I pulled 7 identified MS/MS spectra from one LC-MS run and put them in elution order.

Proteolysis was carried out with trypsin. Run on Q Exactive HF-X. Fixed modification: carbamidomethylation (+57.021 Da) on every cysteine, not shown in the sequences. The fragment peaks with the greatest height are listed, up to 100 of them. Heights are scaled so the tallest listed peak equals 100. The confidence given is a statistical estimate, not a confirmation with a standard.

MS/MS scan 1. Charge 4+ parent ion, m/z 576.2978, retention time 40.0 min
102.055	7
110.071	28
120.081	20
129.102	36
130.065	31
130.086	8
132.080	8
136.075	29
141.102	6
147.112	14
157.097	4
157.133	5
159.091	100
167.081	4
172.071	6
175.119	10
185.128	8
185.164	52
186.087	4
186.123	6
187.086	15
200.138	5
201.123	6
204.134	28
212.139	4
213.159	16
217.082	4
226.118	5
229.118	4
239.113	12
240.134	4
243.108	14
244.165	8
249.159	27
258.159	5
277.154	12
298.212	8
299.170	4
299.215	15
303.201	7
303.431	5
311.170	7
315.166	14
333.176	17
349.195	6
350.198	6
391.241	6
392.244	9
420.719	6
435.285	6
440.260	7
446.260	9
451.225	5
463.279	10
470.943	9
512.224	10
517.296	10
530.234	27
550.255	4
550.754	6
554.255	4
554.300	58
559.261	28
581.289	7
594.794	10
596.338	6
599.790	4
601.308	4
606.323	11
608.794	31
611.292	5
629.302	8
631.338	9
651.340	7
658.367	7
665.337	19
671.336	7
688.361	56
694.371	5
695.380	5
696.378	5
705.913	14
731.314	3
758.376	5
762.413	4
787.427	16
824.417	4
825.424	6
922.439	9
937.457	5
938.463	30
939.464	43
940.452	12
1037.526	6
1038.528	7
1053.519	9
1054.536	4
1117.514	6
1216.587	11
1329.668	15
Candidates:
1. YLKTEHESEVLWVGNAIEGK (0.99)
Modifications: none | Intensity explained: 56%
Peak identities: 147.112 is y1; 204.134 is y2; 333.176 is y3; 446.260 is y4; 517.296 is y5; 631.338 is y6; 688.361 is y7; 787.427 is y8; 277.154 is b2; 451.225 is b7 2+; 1117.514 is b9; 559.261 is b9 2+; 1216.587 is b10; 608.794 is b10 2+; 1329.668 is b11; 665.337 is b11 2+; 758.376 is b12 2+; 129.102 is y1-H2O; 130.086 is y1-NH3; 186.123 is y2-H2O; 315.166 is y3-H2O; 671.336 is y7-NH3; 825.424 is y15-H2O 2+; 940.452 is y17-H2O 2+; 550.255 is b9-H2O 2+; 599.790 is b10-H2O 2+; 249.159 is a2; 157.097 is internal-VG; 157.133 is internal-AI-CO; 172.071 is internal-GN; 185.128 is internal-AI; 185.164 is internal-VL-CO; 186.087 is internal-NA; 201.123 is internal-EV-CO; 213.159 is internal-VL; 217.082 is internal-ES; 229.118 is internal-EV; 243.108 is internal-GNA; 299.170 is internal-NAI; 102.055 is immonium E; 110.071 is immonium H; 136.075 is immonium Y; 159.091 is immonium W; 550.754 is b9-H2O 2+ iso1

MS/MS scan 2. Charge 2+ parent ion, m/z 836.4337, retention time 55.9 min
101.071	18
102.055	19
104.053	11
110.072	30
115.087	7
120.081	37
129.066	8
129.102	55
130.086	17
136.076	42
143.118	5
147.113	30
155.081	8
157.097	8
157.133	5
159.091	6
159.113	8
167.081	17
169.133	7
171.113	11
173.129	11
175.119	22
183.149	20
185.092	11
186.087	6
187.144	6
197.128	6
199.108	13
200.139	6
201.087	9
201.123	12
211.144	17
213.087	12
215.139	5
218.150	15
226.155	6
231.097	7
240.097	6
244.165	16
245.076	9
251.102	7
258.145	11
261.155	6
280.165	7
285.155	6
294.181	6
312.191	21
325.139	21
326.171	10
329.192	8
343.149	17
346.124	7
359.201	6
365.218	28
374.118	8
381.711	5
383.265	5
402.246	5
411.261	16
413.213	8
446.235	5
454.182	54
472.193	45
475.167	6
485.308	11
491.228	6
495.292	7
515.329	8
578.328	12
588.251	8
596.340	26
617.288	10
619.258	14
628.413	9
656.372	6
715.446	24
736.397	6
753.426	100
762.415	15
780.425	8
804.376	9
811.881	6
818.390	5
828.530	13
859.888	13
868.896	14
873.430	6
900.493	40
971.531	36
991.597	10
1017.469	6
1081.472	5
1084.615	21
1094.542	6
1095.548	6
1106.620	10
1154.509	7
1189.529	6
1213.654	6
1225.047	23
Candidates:
1. LTDEELAFPPLSPSR (0.99)
Modifications: none | Intensity explained: 25%
Peak identities: 175.119 is y1; 359.201 is y3; 446.235 is y4; 656.372 is y6; 753.426 is y7; 900.493 is y8; 971.531 is y9; 1084.615 is y10; 1213.654 is y11; 215.139 is b2; 588.251 is b5; 736.397 is y7-NH3; 197.128 is b2-H2O; 187.144 is a2; 346.124 is internal-TDE; 374.118 is internal-DEE; 475.167 is internal-TDEE; 102.055 is immonium E; 120.081 is immonium F

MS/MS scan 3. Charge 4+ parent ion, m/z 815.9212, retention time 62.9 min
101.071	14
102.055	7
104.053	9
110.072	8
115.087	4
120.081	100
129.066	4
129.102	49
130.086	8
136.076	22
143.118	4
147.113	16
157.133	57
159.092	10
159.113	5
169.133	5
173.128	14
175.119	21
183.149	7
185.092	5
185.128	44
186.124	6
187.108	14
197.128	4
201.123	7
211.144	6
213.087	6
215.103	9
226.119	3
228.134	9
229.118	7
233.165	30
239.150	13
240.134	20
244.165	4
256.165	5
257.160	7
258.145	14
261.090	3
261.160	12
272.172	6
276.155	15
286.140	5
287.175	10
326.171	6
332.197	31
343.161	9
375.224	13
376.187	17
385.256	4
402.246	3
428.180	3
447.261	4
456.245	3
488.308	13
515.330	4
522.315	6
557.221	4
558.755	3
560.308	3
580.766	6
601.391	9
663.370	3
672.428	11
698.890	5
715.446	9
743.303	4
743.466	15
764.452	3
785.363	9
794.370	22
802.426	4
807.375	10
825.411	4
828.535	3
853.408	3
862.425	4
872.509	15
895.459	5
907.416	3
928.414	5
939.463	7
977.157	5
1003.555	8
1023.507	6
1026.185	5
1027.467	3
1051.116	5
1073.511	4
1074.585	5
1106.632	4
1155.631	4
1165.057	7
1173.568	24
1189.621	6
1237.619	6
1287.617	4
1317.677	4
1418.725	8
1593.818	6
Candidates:
1. ALFLDVQKPSQDEWGKTQDAMEAALLVEK (0.99)
Modifications: none | Intensity explained: 69%
Peak identities: 147.113 is y1; 276.155 is y2; 375.224 is y3; 488.308 is y4; 601.391 is y5; 672.428 is y6; 743.466 is y7; 872.509 is y8; 1003.555 is y9; 1074.585 is y10; 1189.621 is y11; 1317.677 is y12; 1418.725 is y13; 802.426 is y15 2+; 895.459 is y16 2+; 1173.568 is y21 2+; 1237.619 is y22 2+; 825.411 is y22 3+; 939.463 is y25 3+; 977.157 is y26 3+; 1026.185 is y27 3+; 185.128 is b2; 332.197 is b3; 560.308 is b5; 129.102 is y1-H2O; 130.086 is y1-NH3; 258.145 is y2-H2O; 1165.057 is y21-NH3 2+; 157.133 is a2; 185.092 is internal-PS; 186.124 is internal-GK; 187.108 is internal-DV-CO; 201.123 is internal-LD-CO; 215.103 is internal-DV; 228.134 is internal-VQ; 229.118 is internal-LD; 233.165 is internal-LF-CO; 256.165 is internal-AAL; 257.160 is internal-QK; 261.090 is internal-ME; 261.160 is internal-LF; 343.161 is internal-DVQ; 376.187 is internal-FLD; 428.180 is internal-PSQD; 456.245 is internal-LDVQ; 557.221 is internal-PSQDE; 743.303 is internal-PSQDEW; 101.071 is immonium Q; 102.055 is immonium E; 104.053 is immonium M; 120.081 is immonium F; 159.092 is immonium W

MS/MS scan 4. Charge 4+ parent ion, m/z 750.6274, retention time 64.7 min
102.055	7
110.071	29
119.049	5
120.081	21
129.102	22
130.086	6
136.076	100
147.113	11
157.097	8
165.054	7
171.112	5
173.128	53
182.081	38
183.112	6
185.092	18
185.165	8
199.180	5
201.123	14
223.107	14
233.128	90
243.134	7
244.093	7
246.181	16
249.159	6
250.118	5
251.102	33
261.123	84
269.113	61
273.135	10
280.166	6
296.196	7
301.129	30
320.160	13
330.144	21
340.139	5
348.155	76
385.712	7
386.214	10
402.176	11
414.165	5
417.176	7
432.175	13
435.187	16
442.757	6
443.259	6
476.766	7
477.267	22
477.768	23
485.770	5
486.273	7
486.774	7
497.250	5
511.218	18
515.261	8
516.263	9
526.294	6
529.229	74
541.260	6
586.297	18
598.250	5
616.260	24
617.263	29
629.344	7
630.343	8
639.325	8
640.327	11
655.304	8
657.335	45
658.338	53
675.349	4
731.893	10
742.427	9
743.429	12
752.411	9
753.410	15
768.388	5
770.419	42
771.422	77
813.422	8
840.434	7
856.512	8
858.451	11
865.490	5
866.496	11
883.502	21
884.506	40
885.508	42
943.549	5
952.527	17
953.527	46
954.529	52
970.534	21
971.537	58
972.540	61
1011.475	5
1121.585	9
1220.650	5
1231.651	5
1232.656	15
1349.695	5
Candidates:
1. SIPTVNENLENYYLEVNELEKFDVK (0.90)
Modifications: none | Intensity explained: 15%
Peak identities: 147.113 is y1; 246.181 is y2; 1121.585 is y9; 1220.650 is y10; 1349.695 is y11; 675.349 is y11 2+; 731.893 is y12 2+; 813.422 is y13 2+; 201.123 is b2; 129.102 is y1-H2O; 130.086 is y1-NH3; 183.112 is b2-H2O; 280.166 is b3-H2O; 173.128 is a2; 102.055 is immonium E; 120.081 is immonium F; 136.076 is immonium Y

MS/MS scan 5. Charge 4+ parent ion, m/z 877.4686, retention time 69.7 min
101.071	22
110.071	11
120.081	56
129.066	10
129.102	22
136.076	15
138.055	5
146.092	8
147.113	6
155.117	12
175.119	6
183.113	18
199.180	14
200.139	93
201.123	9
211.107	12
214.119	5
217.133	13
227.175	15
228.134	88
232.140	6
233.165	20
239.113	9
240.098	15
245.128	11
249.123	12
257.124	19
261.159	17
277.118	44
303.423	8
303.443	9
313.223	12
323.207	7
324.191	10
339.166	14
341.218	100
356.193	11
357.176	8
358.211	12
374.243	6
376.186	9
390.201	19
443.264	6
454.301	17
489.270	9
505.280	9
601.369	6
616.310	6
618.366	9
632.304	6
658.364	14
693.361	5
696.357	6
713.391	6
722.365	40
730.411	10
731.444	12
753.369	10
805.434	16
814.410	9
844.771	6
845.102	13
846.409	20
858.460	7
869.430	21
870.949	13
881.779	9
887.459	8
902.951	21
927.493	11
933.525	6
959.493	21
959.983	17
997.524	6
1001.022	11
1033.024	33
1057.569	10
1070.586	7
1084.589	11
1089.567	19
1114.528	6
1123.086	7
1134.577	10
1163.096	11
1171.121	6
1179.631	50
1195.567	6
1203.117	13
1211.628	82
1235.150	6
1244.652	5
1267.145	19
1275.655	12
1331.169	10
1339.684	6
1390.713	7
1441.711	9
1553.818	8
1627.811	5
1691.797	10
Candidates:
1. NLLLFEVQQPFLFLLWDQQHKFPVFM[+15.9949]GR (0.99)
Modifications: oxidation on M26 | Intensity explained: 81%
Peak identities: 175.119 is y1; 232.140 is y2; 722.365 is y6; 869.430 is y7; 997.524 is y8; 1134.577 is y9; 1390.713 is y11; 753.369 is y12 2+; 1691.797 is y13; 846.409 is y13 2+; 902.951 is y14 2+; 959.493 is y15 2+; 1033.024 is y16 2+; 1089.567 is y17 2+; 1163.096 is y18 2+; 1211.628 is y19 2+; 1275.655 is y20 2+; 1339.684 is y21 2+; 228.134 is b2; 341.218 is b3; 454.301 is b4; 601.369 is b5; 730.411 is b6; 658.364 is y6-CH4SO; 805.434 is y7-CH4SO; 933.525 is y8-CH4SO; 1070.586 is y9-CH4SO; 1627.811 is y13-CH4SO; 814.410 is y13-CH4SO 2+; 870.949 is y14-CH4SO 2+; 927.493 is y15-CH4SO 2+; 1001.022 is y16-CH4SO 2+; 1057.569 is y17-CH4SO 2+; 1179.631 is y19-CH4SO 2+; 1203.117 is y19-NH3 2+; 1267.145 is y20-NH3 2+; 1331.169 is y21-NH3 2+; 211.107 is b2-NH3; 323.207 is b3-H2O; 324.191 is b3-NH3; 713.391 is b6-NH3; 200.139 is a2; 313.223 is a3; 199.180 is internal-LL-CO; 217.133 is internal-PF-CO; 227.175 is internal-LL; 233.165 is internal-LF-CO; 245.128 is internal-PF; 249.123 is internal-FE-CO; 257.124 is internal-QQ; 261.159 is internal-LF; 277.118 is internal-FE; 339.166 is internal-EVQ-H2O; 356.193 is internal-VQQ; 357.176 is internal-EVQ; 358.211 is internal-PFL; 374.243 is internal-LLF; 376.186 is internal-FEV; 390.201 is internal-LFE; 489.270 is internal-LFEV; 505.280 is internal-PFLF; 618.366 is internal-PFLFL; 731.444 is internal-PFLFLL; 101.071 is immonium Q; 110.071 is immonium H; 120.081 is immonium F

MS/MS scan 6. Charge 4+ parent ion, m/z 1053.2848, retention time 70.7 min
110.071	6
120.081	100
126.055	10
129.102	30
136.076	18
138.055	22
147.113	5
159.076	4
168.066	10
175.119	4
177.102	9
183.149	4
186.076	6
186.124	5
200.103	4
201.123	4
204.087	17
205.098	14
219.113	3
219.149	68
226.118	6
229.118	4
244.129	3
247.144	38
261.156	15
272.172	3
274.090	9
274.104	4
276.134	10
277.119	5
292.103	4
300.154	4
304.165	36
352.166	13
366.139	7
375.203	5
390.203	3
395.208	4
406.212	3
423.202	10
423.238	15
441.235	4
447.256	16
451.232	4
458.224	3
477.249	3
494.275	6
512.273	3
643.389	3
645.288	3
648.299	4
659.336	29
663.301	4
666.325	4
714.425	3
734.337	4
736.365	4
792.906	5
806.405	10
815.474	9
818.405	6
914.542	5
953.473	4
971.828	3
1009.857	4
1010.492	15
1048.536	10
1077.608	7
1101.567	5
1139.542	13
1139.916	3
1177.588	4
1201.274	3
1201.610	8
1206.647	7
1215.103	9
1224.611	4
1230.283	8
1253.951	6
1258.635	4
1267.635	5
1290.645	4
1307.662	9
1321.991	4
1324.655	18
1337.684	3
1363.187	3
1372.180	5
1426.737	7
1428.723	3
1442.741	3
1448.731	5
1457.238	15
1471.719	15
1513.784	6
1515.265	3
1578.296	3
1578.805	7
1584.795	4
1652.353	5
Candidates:
1. VFGFASADLFEIGLEGKGFEPTLEALFGKEGFFPDSVNK (0.99)
Modifications: none | Intensity explained: 73%
Peak identities: 147.113 is y1; 261.156 is y2; 447.256 is y4; 659.336 is y6; 806.405 is y7; 953.473 is y8; 1010.492 is y9; 1139.542 is y10; 1267.635 is y11; 1324.655 is y12; 1471.719 is y13; 736.365 is y13 2+; 1584.795 is y14; 792.906 is y14 2+; 1048.536 is y19 2+; 1215.103 is y22 2+; 1307.662 is y24 2+; 1372.180 is y25 2+; 1428.723 is y26 2+; 1457.238 is y27 2+; 971.828 is y27 3+; 1513.784 is y28 2+; 1578.296 is y29 2+; 1101.567 is y30 3+; 1177.588 is y32 3+; 1201.274 is y33 3+; 1230.283 is y34 3+; 1253.951 is y35 3+; 1321.991 is y37 3+; 247.144 is b2; 304.165 is b3; 451.232 is b4; 129.102 is y1-H2O; 244.129 is y2-NH3; 1363.187 is y25-H2O 2+; 1448.731 is y27-NH3 2+; 219.149 is a2; 423.238 is a4; 159.076 is internal-AS; 177.102 is internal-FG-CO; 186.124 is internal-GK; 201.123 is internal-DL-CO; 205.098 is internal-FG; 219.113 is internal-FA; 229.118 is internal-DL; 274.104 is internal-SAD; 276.134 is internal-GFA; 277.119 is internal-FE; 300.154 is internal-ADL; 352.166 is internal-FGF; 390.203 is internal-LFE; 423.202 is internal-FGFA; 441.235 is internal-EPTL; 512.273 is internal-PTLEA; 120.081 is immonium F; 1201.610 is y33 3+ iso1; 1578.805 is y29 2+ iso1

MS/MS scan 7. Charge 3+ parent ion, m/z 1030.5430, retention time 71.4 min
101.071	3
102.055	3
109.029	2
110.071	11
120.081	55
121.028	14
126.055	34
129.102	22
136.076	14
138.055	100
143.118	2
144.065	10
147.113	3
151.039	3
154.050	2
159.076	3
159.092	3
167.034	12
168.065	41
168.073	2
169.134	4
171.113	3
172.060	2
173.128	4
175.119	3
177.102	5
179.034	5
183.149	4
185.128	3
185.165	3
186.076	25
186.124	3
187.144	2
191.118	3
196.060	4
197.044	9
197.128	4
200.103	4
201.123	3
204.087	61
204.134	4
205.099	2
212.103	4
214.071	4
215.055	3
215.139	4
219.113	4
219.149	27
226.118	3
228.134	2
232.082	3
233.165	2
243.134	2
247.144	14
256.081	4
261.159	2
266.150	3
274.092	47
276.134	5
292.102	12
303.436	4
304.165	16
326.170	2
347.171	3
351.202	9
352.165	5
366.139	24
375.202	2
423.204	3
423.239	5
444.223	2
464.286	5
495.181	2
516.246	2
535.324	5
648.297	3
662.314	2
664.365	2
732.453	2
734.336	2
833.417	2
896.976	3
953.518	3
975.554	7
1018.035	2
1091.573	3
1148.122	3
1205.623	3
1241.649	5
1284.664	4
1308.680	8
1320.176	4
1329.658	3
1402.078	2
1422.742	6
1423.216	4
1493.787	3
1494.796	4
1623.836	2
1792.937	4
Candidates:
1. VFGFASADLFEIGLEGKGFEPTLEALFGK (0.90)
Modifications: none | Intensity explained: 28%
Peak identities: 147.113 is y1; 204.134 is y2; 351.202 is y3; 464.286 is y4; 535.324 is y5; 664.365 is y6; 975.554 is y9; 1308.680 is y12; 1493.787 is y14; 1792.937 is y17; 896.976 is y17 2+; 953.518 is y18 2+; 1018.035 is y19 2+; 1091.573 is y20 2+; 1148.122 is y21 2+; 1205.623 is y22 2+; 1284.664 is y24 2+; 1320.176 is y25 2+; 247.144 is b2; 304.165 is b3; 129.102 is y1-H2O; 186.124 is y2-H2O; 219.149 is a2; 276.134 is internal-GFA; 352.165 is internal-FGF; 423.204 is internal-FGFA; 102.055 is immonium E; 120.081 is immonium F; 1494.796 is y14 iso1